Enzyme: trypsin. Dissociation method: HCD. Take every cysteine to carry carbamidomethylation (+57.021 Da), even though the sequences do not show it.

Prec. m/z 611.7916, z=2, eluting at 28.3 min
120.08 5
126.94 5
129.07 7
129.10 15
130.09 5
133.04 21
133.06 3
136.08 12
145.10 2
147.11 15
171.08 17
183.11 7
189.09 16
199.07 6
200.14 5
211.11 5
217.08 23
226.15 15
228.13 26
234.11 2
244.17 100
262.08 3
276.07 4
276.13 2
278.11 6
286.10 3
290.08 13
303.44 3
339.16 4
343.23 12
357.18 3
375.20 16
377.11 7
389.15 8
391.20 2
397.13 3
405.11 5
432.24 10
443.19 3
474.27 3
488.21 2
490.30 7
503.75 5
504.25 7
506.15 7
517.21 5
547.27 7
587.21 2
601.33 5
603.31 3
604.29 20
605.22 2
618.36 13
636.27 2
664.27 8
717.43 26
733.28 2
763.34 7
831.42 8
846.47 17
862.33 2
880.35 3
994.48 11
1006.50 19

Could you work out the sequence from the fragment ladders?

For precursor m/z 611.7916 and charge 2+: neutral mass 1221.569 Da.

y series read C-terminus first; origin at water plus a proton (19.018):
y1 147.11: +128.09 = K
y2 244.17: +97.06 = P
y3 343.23: +99.06 = V
y4 490.30: +147.07 = F
y5 618.36: +128.06 = Q
y6 717.43: +99.07 = V
y7 846.47: +129.04 = E
y8 1006.50: +160.03 = C(+57.02)
Delta (MH+ - last y): 216.08 = a gap that may be D + T, or E + S (this step gives no order)

Beginning at a proton (1.007), read the b ions from the N-terminus:
b2 217.08: +216.07 = a gap that may be D + T, or E + S (this step gives no order)
b3 377.11: +160.03 = C(+57.02)
b4 506.15: +129.04 = E
b5 605.22: +99.07 = V
b6 733.28: +128.06 = Q
b7 880.35: +147.07 = F
Whole peptide (MH+, less water) minus the last b ion: 324.22 = a stretch that the mass alone does not identify

Putting the steps together: [216.07 Da]CEVQFVPK. This is not a full sequence.

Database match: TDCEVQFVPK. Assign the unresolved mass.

TD accounts for the 216.07 gap (calc. 216.075).
Total: 1221.570 Da calculated, 1221.569 Da from the precursor.

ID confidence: very strong
Annotated peaks: 147.11 (y1), 244.17 (y2), 343.23 (y3), 490.30 (y4), 618.36 (y5), 717.43 (y6), 846.47 (y7), 1006.50 (y8), 503.75 (y8++), 217.08 (b2), 377.11 (b3), 506.15 (b4), 605.22 (b5), 733.28 (b6), 880.35 (b7), 129.10 (y1-H2O), 130.09 (y1-NH3), 226.15 (y2-H2O), 601.33 (y5-NH3), 199.07 (b2-H2O), 587.21 (b5-H2O), 862.33 (b7-H2O), 189.09 (a2), 200.14 (int. VQ-CO), 228.13 (int. VQ), 262.08 (int. CE-CO), 276.07 (int. DC), 290.08 (int. CE), 339.16 (int. EVQ-H2O), 357.18 (int. EVQ), 375.20 (int. VQF), 389.15 (int. CEV), 405.11 (int. DCE), 474.27 (int. VQFV), 504.25 (int. EVQF), 120.08 (imm F), 133.04 (imm C(cam))